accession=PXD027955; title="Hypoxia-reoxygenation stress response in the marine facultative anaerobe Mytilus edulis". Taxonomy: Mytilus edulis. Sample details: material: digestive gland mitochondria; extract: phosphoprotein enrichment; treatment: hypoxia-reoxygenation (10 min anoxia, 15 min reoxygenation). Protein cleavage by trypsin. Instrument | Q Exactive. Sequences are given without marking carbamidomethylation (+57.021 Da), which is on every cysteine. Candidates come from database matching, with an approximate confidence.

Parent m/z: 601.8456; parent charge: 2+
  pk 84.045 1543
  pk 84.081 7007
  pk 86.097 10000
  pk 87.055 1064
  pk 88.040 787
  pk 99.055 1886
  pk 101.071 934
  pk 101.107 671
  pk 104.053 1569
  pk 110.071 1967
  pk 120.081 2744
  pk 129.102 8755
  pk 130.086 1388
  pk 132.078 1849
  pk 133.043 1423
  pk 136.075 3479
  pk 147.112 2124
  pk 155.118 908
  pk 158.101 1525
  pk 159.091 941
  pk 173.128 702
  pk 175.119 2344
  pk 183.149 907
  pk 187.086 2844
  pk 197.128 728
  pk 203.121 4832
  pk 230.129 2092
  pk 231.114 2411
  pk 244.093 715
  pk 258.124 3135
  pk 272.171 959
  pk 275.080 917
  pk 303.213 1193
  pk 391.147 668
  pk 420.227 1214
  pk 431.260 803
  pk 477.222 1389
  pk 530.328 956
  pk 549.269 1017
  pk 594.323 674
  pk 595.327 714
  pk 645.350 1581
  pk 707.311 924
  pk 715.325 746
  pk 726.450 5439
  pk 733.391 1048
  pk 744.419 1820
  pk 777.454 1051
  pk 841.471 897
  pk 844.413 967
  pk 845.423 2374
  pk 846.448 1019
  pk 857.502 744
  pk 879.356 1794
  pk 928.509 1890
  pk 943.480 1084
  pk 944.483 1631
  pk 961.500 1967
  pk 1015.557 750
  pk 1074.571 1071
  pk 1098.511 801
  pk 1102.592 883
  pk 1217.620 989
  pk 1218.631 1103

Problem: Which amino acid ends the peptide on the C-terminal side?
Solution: Lysine, i.e. K.

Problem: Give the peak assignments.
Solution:
| m/z | ion |
|---|---|
| 84.045 | E-H2O immonium |
| 84.081 | K-NH3 immonium |
| 86.097 | L/I immonium |
| 88.040 | D immonium |
| 101.107 | a1 |
| 129.102 | y1-H2O |
| 130.086 | y1-NH3 |
| 133.043 | C(cam) immonium |
| 147.112 | y1 |
| 420.227 | y3 |
| 549.269 | y4 |
| 733.391 | y6 |
| 943.480 | b8 |
| 944.483 | y8-NH3 |
| 961.500 | y8 |
| 1074.571 | y9 |

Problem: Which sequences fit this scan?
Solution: KLDLALECLK
Confidence: secure
Close rivals: none found

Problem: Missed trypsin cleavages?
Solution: 1, C-terminal to K1.

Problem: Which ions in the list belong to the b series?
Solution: b8.

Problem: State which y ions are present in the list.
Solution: y1, y3, y4, y6, y8 and y9.